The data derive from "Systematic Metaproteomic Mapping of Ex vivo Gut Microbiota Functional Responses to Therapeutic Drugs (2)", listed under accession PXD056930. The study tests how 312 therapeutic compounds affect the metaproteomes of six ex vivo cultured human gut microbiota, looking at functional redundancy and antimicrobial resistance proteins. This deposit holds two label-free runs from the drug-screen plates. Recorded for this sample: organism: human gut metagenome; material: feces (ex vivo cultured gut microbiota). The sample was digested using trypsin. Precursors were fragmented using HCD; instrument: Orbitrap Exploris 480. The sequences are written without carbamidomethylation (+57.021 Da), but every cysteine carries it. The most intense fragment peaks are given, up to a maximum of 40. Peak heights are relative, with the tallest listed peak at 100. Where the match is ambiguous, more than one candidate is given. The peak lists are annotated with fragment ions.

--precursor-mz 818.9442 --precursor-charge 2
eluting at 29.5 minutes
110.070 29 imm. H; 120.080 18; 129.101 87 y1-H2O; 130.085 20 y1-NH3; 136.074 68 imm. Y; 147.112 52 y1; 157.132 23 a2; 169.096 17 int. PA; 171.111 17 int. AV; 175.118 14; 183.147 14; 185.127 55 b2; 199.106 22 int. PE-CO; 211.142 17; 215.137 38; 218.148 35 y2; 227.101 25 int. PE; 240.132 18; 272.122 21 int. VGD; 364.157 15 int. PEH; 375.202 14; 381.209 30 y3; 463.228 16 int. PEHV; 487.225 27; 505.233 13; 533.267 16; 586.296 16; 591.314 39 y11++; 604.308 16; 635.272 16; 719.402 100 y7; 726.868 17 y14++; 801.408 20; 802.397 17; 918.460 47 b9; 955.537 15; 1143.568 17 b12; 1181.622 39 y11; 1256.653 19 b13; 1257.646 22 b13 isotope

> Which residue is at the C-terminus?
Lysine, symbol K.

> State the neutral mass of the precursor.
1635.874 Da, found by subtracting 1.00728 from the m/z and multiplying the difference by 2.

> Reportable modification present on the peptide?
None to report.

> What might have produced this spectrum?
LAVGDPEHVPAGIYAK, 90%

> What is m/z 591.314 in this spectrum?
You are looking at y11++ at m/z 591.314, which corresponds to the last 11 residues (PEHVPAGIYAK), charge 2+.

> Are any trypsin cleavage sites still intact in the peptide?
There are none.